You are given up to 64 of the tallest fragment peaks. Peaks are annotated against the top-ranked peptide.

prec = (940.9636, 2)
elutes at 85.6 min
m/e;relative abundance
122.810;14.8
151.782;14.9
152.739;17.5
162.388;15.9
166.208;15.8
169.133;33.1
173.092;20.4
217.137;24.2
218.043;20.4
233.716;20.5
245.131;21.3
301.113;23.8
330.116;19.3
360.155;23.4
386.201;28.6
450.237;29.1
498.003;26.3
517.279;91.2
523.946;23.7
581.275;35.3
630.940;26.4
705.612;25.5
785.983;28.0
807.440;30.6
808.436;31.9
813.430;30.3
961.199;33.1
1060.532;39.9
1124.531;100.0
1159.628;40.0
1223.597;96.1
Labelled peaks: 217.137 = a2, 245.131 = b2, 301.113 = internal DAGG, 360.155 = b3, 450.237 = y4, 517.279 = y5-CH4SO, 581.275 = y5, 807.440 = y7, 1060.532 = y10-CH4SO, 1124.531 = y10, 1223.597 = y11
Potential peptides: {"IMDAGGLVSDDIIMGM[Oxidation]VK": "85%", "anything else": "15%"}
Molecular formula: C79H137N19O27S3 | Mass error: +1.8 ppm | Bond coverage: 7 of 17 | From protein: Adenylate kinase (adk, A0A2K8UGF3) | Residues: 52-69 | Order taken from the database: I1-M2, A4-L7, S9-D11, G15-K18

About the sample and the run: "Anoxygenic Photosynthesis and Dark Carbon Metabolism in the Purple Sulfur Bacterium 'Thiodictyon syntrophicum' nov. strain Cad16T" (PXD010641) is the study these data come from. Sample origin: Candidatus Thiodictyon syntrophicum str. Cad16. Sample conditions: strain: Cad16T; genome: GCA_002813775.1; material: cells from in situ dialysis bag culture; medium: autotrophic Pfennig's medium II; setting: Lake Cadagno chemocline, in situ. Proteins were cut into peptides with trypsin. MS/MS on Q Exactive, fragmentation by HCD.